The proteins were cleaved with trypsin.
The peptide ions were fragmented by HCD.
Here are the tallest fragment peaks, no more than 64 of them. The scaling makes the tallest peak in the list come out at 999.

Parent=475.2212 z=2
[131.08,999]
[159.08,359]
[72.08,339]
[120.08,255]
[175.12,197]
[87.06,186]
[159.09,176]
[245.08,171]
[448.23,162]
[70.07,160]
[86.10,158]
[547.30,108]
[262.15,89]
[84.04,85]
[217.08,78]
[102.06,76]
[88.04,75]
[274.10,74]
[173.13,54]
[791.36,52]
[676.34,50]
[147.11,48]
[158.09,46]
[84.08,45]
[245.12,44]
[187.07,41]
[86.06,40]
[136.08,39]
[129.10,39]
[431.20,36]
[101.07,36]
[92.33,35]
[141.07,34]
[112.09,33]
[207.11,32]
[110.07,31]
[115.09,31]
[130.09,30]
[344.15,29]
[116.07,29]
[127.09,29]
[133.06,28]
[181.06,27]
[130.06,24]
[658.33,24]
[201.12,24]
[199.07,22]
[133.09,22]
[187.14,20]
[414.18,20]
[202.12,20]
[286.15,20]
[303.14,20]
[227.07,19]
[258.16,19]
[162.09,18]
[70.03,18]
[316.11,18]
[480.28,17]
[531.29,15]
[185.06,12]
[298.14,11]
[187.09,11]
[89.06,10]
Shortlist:
1) SADEVWSR (0.99)
Modifications: none; Monoisotopic mass: 948.4301 Da; Explained intensity: 68%; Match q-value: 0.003; Measured neutral mass: 948.428 Da
Annotation: y1+ 175.12 | y2+ 262.15 | y3+ 448.23 | y4+ 547.30 | y5+ 676.34 | y6+ 791.36 | b2+ 159.08 | b3+ 274.10 | y1-NH3+ 158.09 | y2-NH3+ 245.12 | y3-NH3+ 431.20 | y5-H2O+ 658.33 | b2-H2O+ 141.07 | a2+ 131.08 | int AD 187.07 | int DE-CO 217.08 | int DE-H2O 227.07 | int DE 245.08 | int VW-CO 258.16 | int VW 286.15 | int ADE 316.11 | int DEV 344.15 | imm V 72.08 | imm E-H2O 84.04 | imm D 88.04 | imm E 102.06 | imm R-NH3 112.09 | imm W 159.09